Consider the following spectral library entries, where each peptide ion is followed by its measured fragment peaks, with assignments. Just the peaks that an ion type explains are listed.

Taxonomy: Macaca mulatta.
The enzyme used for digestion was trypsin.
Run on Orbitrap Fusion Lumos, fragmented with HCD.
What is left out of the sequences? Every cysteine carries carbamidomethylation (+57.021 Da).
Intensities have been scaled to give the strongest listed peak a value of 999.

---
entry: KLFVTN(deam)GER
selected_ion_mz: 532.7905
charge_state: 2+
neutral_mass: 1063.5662
moz: [823.396, 936.479, 577.259, 361.184, 676.328, 476.211, 524.281, 242.186, 175.119, 225.159, 389.255, 224.176, 488.324, 460.328, 371.244, 219.149, 214.190, 372.232, 523.790, 361.262, 805.388, 589.372, 247.144, 120.081, 559.251, 129.112, 806.376, 233.164, 261.160, 459.189]
intensity: [999, 483, 358, 314, 312, 150, 117, 108, 73, 60, 60, 49, 46, 44, 43, 29, 25, 22, 22, 22, 21, 17, 16, 16, 14, 13, 13, 13, 13, 13]
ion: ["y7", "y8", "y5", "y3", "y6", "y4", "prec-NH3++", "b2", "y1", "b2-NH3", "b3", "b2-H2O", "b4", "a4", "b3-H2O", "FV-CO internal", "a2", "b3-NH3", "prec-H2O++", "a3", "y7-H2O", "b5", "FV internal", "F immonium", "y5-H2O", "R immonium", "y7-NH3", "LF-CO internal", "LF internal", "y4-NH3"]
Confidence: 99%

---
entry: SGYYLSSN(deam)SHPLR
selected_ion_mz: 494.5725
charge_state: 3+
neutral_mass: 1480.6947
moz: [136.076, 898.442, 449.725, 385.257, 249.160, 506.268, 299.140, 811.409, 308.125, 609.346, 587.796, 406.208, 724.373, 175.119, 201.123, 522.320, 277.155, 1011.513, 327.134, 305.179, 145.061, 173.129, 221.091, 440.725, 158.092]
intensity: [999, 354, 261, 258, 221, 192, 150, 139, 117, 111, 86, 85, 73, 72, 65, 63, 63, 52, 51, 38, 35, 32, 31, 29, 25]
ion: ["Y immonium", "y8", "y8++", "y3", "YL-CO internal", "y9++", "YY-CO internal", "y7", "b3", "y5", "y10++", "y7++", "y6", "y1", "LS internal", "y4", "YL internal", "y9", "YY internal", "y5++", "b2", "LS-CO internal", "GY internal", "y8-H2O++", "y1-NH3"]
Confidence: 99%

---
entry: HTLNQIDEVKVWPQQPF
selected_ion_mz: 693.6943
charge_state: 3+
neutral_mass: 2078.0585
moz: [263.139, 1050.528, 354.178, 594.302, 239.113, 226.119, 844.941, 639.349, 707.380, 822.426, 166.088]
intensity: [999, 249, 197, 152, 124, 118, 109, 109, 106, 85, 84]
ion: ["y2", "b9", "PQQ internal", "b5", "b2", "PQ internal", "b14++", "b11++", "b6", "b7", "y1"]
Confidence: 99%

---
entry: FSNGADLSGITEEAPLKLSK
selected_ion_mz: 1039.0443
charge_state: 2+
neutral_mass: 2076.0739
moz: [1372.769, 685.464, 1285.734, 1115.633, 1600.871, 1485.845, 756.499, 592.235, 347.230, 339.240, 1014.576, 1228.711, 358.136, 885.545, 234.145, 475.329, 574.223, 211.144, 1671.911, 705.324, 922.489, 406.167, 477.212, 460.183, 687.302]
intensity: [999, 892, 842, 781, 489, 427, 392, 298, 293, 264, 234, 207, 206, 206, 191, 161, 140, 112, 112, 110, 101, 100, 92, 92, 85]
ion: ["y13", "y6", "y12", "y10", "y15", "y14", "y7", "b6", "y3", "PLK internal", "y9", "y11", "NGAD internal", "y8", "y2", "y4", "b6-H2O", "PL internal", "y16", "b7", "b18++", "b4", "b5", "b5-NH3", "b7-H2O"]
Confidence: 99%